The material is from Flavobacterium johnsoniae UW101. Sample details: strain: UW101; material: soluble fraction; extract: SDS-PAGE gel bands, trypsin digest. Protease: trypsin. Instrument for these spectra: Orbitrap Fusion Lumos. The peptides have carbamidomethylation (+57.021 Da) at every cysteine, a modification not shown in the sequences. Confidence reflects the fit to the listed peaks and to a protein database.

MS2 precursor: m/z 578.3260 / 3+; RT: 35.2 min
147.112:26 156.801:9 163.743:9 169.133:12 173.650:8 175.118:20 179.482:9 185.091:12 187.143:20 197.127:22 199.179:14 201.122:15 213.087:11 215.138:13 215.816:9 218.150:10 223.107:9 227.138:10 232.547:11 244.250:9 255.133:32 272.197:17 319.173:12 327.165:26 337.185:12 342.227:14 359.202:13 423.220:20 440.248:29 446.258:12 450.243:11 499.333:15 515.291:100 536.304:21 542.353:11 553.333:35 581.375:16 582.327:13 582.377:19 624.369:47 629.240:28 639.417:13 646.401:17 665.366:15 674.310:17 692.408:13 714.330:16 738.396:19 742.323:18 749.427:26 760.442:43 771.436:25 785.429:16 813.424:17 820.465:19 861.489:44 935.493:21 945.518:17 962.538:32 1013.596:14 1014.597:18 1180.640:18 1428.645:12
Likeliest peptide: (+26.02)-KGDILAFTTNFRPVK, 0.90
Modifications: an acetaldehyde adduct on the N-terminus
Mass error: -6.4 ppm
Measured neutral mass: 1731.956 Da
Marked peaks:
| m/z | ion |
|---|---|
| 147.112 | y1 |
| 327.165 | b3 |
| 423.220 | b4-NH3 |
| 440.248 | b4 |
| 499.333 | y4 |
| 536.304 | b5-NH3 |
| 553.333 | b5 |
| 624.369 | b6 |
| 646.401 | y5 |
| 760.442 | y6 |
| 771.436 | b7 |
| 861.489 | y7 |
| 945.518 | y8-NH3 |
| 962.538 | y8 |
| 1180.640 | y10 |